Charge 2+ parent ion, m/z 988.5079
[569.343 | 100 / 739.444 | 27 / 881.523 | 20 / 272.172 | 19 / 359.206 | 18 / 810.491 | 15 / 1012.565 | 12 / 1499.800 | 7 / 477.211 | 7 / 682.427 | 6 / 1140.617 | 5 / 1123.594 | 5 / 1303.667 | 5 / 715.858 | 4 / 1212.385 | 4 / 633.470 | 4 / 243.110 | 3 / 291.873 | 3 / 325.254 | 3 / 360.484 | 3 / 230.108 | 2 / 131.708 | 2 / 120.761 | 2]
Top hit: SFQNPVYQMAAGLPLSPR
Certainty: 99%
Modifications: none
Mass error: +1.4 ppm
Bond coverage: 10 of 17
Protein: Disabled homolog 2-interacting protein (DAB2IP, Q5VWQ8)
Species: Homo sapiens
Order not fixed by the main ion series: S1-N4, P5-Y7, P14-L15, P17-R18
Fragment assignments: 243.110 internal-QN, 272.172 y2, 359.206 y3, 477.211 b4, 569.343 y5, 682.427 y6, 739.444 y7, 810.491 y8, 881.523 y9, 1012.565 y10, 1123.594 y11-17, 1140.617 y11, 1499.800 y14

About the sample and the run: Organism(s): Homo sapiens. Fragmentation used: HCD.